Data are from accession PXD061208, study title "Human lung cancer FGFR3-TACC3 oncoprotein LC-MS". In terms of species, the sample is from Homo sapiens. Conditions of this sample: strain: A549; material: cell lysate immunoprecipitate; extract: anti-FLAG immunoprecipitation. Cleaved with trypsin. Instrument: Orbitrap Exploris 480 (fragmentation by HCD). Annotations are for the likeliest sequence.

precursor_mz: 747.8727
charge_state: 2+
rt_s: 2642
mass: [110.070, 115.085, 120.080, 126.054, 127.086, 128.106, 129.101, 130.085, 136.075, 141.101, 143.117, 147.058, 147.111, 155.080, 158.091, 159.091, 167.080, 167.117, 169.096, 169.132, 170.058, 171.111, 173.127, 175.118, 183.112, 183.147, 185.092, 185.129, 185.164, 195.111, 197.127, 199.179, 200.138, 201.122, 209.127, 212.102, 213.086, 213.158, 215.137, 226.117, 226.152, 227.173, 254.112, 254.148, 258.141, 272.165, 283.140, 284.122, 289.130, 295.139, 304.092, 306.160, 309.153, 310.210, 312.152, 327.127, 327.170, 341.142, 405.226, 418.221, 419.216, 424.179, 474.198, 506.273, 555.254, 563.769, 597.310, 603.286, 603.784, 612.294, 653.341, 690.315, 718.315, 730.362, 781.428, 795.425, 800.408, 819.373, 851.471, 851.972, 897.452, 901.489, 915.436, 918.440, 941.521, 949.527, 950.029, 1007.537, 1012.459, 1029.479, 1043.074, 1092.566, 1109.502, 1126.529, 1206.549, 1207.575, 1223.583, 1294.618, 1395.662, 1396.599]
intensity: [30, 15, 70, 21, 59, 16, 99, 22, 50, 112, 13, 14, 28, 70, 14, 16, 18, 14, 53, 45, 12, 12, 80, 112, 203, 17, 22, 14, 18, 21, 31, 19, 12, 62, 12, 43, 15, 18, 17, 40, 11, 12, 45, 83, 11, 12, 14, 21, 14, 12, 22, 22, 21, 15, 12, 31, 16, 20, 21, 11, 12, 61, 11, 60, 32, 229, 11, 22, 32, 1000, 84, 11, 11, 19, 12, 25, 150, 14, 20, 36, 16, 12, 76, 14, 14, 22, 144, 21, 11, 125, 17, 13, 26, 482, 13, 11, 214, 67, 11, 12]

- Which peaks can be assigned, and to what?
  y1 +R (175.12); y2 +M (306.16); y3 +V (405.23); y4 +T (506.27); y5 +F (653.34); y6 +F (800.41); y7 +D (915.44); y8 +N (1029.48); y9 +P (1126.53); y9^2 (563.77); y10 +P (1223.58); y10^2 (612.29); y11 +A (1294.62); y12 +T (1395.66); b2 +VT (201.12); y1-NH3 (158.09); y2-NH3 (289.13); y8-NH3 (1012.46); y9-NH3 (1109.50); y9-NH3^2 (555.25); y10-NH3 (1206.55); y10-H2O^2 (603.29); y10-NH3^2 (603.78); b2-H2O (183.11); b3-H2O (254.15); a2 (173.13); AP-CO internal (141.10); PP-CO internal (167.12); AP internal (169.10); PP internal (195.11); PN internal (212.10); PPN internal (309.15); PND internal (327.13); PPND internal (424.18); PNDF internal (474.20); PPNDFF internal (718.32); immonium F (120.08)

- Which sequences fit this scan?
  #1 VTAPPNDFFTVMR: 99%